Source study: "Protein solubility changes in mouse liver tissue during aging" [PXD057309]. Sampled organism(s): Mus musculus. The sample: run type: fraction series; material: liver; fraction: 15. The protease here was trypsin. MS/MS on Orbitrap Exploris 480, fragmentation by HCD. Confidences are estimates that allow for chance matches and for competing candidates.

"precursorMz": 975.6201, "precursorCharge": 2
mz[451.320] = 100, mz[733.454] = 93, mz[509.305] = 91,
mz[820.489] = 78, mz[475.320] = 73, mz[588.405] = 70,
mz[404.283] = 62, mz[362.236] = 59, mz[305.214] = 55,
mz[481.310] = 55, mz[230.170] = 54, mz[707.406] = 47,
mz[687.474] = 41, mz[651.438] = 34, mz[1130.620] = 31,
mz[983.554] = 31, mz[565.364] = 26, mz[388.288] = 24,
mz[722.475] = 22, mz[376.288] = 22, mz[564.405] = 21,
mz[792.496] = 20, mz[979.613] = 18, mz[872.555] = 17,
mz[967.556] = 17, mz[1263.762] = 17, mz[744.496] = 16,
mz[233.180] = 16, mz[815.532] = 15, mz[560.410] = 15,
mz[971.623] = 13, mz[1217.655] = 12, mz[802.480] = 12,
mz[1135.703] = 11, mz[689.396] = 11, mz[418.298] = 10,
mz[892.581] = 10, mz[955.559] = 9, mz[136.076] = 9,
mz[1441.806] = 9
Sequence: [+304.2071]-VAIVGAGVSGLASIK[+304.2071]
Confidence in the match: 0.99
Close rivals: none
Modifications: a TMTpro tag on the N-terminus and a TMTpro tag on K15; Molecular formula: C76[13C]14H158N18[15N]4O24; Calculated mass: 1949.2170 Da; Cleavages seen: 13 of 14; Observed mass: 1949.226 Da
Peak identities:
mz[451.320] = 100 "y1", mz[733.454] = 93 "?", mz[509.305] = 91 "?",
mz[820.489] = 78 "?", mz[475.320] = 73 "b2", mz[588.405] = 70 "b3",
mz[404.283] = 62 "b1", mz[362.236] = 59 "?", mz[305.214] = 55 "tag ion",
mz[481.310] = 55 "y7-H2O++", mz[230.170] = 54 "?", mz[707.406] = 47 "?",
mz[687.474] = 41 "b4", mz[651.438] = 34 "y3", mz[1130.620] = 31 "?",
mz[983.554] = 31 "?", mz[565.364] = 26 "?", mz[388.288] = 24 "?",
mz[722.475] = 22 "y4", mz[376.288] = 22 "a1", mz[564.405] = 21 "y2",
mz[792.496] = 20 "?", mz[979.613] = 18 "y7", mz[872.555] = 17 "b7",
mz[967.556] = 17 "?", mz[1263.762] = 17 "y11", mz[744.496] = 16 "b5",
mz[233.180] = 16 "?", mz[815.532] = 15 "b6", mz[560.410] = 15 "a3",
mz[971.623] = 13 "b8", mz[1217.655] = 12 "?", mz[802.480] = 12 "?",
mz[1135.703] = 11 "y9", mz[689.396] = 11 "?", mz[418.298] = 10 "?",
mz[892.581] = 10 "y6", mz[955.559] = 9 "?", mz[136.076] = 9 "?",
mz[1441.806] = 9 "?"
Another precursor seems to contribute: [+304.2071]-GFPTIYFSPANK[+304.2071] [z=2] - b2 at 509.305; y2 at 565.364; b4 at 707.406; y4 at 733.454; b5 at 820.489; y6 at 967.556; b6 at 983.554; b7 at 1130.620; b8 at 1217.655; y10 at 1441.806